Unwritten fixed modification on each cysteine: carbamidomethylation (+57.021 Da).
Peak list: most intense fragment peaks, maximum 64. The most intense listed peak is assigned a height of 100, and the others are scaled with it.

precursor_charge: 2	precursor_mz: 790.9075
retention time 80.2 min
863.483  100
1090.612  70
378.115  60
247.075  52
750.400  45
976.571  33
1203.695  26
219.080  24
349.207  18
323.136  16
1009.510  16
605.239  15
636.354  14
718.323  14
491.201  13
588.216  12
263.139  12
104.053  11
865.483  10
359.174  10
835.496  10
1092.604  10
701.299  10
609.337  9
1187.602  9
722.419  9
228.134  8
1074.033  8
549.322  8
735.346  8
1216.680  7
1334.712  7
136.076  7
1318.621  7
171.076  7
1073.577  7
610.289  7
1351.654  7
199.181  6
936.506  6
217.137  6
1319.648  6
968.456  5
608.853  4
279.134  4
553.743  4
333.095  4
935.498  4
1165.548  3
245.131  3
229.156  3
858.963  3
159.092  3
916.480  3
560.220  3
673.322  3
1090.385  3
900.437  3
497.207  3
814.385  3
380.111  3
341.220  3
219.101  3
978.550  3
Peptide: DMMLNIINSSITTK, probability 99%
Calculated monoisotopic mass: 1579.7950 Da
Intensity explained: 70%
Backbone bonds with an ion: 9 of 13
Organism: Rattus norvegicus
Measured neutral mass: 1579.800 Da
Marked peaks: 104.053 M immonium | 217.137 internal-ML-CO | 219.080 a2 | 228.134 internal-LN | 245.131 internal-ML | 247.075 b2 | 341.220 internal-LNI | 349.207 y3 | 359.174 internal-MLN | 378.115 b3 | 491.201 b4 | 549.322 y5 | 588.216 b5-NH3 | 605.239 b5 | 636.354 y6 | 701.299 b6-NH3 | 718.323 b6 | 750.400 y7 | 814.385 b7-NH3 | 863.483 y8 | 976.571 y9 | 1073.577 y10-NH3 | 1090.612 y10 | 1203.695 y11

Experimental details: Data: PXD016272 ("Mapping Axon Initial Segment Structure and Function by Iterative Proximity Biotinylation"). The material is from Rattus norvegicus. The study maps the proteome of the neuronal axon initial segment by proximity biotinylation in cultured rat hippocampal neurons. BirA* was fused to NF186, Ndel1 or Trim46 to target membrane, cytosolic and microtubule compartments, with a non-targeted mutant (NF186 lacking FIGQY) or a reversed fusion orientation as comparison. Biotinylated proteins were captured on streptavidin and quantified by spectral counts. Recorded for this sample: strain: Sprague-Dawley; material: primary hippocampal neurons; extract: streptavidin pull-down of biotinylated proteins. Protease used: trypsin. Precursors were fragmented using HCD.